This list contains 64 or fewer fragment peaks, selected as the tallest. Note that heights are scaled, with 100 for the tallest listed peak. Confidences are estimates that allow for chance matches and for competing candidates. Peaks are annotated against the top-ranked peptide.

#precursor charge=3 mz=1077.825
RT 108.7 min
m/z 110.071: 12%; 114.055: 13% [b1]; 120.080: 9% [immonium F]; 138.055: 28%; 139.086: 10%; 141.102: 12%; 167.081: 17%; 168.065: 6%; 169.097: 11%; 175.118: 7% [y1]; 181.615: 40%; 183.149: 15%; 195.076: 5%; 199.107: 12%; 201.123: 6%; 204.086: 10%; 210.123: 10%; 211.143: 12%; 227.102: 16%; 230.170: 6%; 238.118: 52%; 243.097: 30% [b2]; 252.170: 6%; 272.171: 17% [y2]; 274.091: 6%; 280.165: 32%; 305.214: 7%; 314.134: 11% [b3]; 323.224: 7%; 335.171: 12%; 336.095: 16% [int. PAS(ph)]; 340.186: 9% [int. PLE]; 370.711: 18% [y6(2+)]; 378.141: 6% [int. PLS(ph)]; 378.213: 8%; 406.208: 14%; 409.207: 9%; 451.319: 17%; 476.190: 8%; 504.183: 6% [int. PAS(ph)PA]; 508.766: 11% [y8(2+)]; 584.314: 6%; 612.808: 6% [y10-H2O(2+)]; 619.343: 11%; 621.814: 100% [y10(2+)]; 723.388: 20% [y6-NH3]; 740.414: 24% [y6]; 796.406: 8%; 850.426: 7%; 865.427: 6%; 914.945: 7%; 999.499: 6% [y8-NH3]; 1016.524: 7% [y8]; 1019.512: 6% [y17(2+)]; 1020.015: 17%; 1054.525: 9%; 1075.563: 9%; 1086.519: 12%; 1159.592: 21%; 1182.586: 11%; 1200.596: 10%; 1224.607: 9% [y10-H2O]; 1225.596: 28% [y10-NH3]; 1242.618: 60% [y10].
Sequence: (ac)-AEAPAS(ph)PAPLS(ph)PLEVELDPEFEPQSRPR, 90%
PTMs: acetylation on the N-terminus, phosphorylation on S6 and phosphorylation on S11
Monoisotopic mass: 3230.4574 Da
Bonds covered: 9 of 27
Precursor neutral mass: 3230.453 Da

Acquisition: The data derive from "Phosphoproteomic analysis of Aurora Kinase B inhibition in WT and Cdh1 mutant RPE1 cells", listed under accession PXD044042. organism=Homo sapiens. Digestion enzyme: trypsin. Note that the data were acquired on Orbitrap Eclipse with HCD fragmentation.